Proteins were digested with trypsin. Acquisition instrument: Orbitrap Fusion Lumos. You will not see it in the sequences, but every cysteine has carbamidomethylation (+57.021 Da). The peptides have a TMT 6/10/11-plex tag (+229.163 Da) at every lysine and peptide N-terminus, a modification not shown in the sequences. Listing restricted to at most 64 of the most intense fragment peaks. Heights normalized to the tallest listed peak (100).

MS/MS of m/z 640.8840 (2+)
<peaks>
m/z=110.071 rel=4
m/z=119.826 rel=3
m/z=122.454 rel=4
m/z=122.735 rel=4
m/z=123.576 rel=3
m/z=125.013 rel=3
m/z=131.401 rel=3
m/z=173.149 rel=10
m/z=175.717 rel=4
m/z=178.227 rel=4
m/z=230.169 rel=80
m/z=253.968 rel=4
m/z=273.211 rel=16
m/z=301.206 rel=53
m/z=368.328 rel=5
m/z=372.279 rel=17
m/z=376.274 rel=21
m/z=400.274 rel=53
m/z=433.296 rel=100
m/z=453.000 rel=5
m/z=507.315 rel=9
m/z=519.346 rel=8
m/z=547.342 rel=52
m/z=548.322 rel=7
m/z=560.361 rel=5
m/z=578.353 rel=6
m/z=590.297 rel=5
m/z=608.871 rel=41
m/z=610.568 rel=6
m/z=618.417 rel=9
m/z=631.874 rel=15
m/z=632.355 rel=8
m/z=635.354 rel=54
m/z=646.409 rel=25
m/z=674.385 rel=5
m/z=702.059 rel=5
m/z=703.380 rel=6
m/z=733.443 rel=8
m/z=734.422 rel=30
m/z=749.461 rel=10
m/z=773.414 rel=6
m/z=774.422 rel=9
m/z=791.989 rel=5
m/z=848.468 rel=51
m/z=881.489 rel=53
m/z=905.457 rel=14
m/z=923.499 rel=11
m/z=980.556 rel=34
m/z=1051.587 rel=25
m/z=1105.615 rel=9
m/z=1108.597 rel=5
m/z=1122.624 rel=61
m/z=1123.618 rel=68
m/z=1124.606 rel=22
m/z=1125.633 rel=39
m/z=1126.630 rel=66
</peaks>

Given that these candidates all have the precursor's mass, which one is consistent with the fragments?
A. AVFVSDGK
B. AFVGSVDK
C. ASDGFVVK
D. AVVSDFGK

AVFVSDGK, candidate A.

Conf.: near certain
Interpreted peaks: cleaved tag = 230.169 | a1 = 273.211 | b1 = 301.206 | a2 = 372.279 | y1 = 376.274 | b2 = 400.274 | y2 = 433.296 | a3 = 519.346 | b3 = 547.342 | y3 = 548.322 | a4 = 618.417 | parent-18^2 = 631.874 | y4 = 635.354 | b4 = 646.409 | b5 = 733.443 | y5 = 734.422 | b6 = 848.468 | y6 = 881.489 | y7 = 980.556